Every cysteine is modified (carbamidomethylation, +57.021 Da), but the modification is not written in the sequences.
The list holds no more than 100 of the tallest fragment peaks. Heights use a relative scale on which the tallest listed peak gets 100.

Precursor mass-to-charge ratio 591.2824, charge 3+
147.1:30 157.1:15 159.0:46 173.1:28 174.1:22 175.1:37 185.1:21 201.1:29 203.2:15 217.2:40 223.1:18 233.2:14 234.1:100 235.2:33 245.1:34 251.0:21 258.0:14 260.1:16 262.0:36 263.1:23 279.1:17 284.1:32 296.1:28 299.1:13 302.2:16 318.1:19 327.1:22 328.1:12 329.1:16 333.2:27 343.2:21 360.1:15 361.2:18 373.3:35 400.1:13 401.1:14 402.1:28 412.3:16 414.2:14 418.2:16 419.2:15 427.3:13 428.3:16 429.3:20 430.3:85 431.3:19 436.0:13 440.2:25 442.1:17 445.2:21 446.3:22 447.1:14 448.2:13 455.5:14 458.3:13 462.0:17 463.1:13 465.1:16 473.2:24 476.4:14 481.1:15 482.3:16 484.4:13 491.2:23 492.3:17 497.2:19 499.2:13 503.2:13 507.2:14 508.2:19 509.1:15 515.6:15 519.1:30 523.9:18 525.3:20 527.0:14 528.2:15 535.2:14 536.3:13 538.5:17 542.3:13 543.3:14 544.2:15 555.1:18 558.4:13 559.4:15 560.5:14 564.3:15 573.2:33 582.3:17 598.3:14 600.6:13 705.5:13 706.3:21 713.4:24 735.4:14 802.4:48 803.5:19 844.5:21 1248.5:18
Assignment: NFVYSDDEPFKPWK [0.99]
Intensity explained: 28%
Backbone bonds with an ion: 10 of 13
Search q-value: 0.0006
Observed mass: 1770.825 Da
Order not shown by the fragments: N1-F2, S5-D6, D7-E8
Peaks accounted for:
| m/z | ion |
|---|---|
| 234.1 | a2 |
| 430.3 | y3 |
| 802.4 | y6 |
| 159.0 | immonium W |
| 262.0 | b2 |
| 245.1 | b2-NH3 |
| 147.1 | y1 |
| 333.2 | y2 |
| 343.2 | b3-H2O |
| 706.3 | y11++ |
| 803.5 | y6 M+1 |
| 431.3 | y3 M+1 |
| 1248.5 | y10 |
| 361.2 | b3 |
| 523.9 | y8++ |
| 412.3 | b7-H2O++ or y3-H2O |
| 507.2 | b4-NH3 |
| 705.5 | y5 |
| 558.4 | y4 |

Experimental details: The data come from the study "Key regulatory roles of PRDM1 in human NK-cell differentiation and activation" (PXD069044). The sample is from Homo sapiens. Conditions of this sample: material: primary NK cells; treatment: feeder cell co-culture; time: 7 days. Cleavage enzyme: trypsin. Peptides were fragmented with HCD and the spectra were recorded on Orbitrap Fusion Lumos. Fragment tolerance: 0.5 m/z.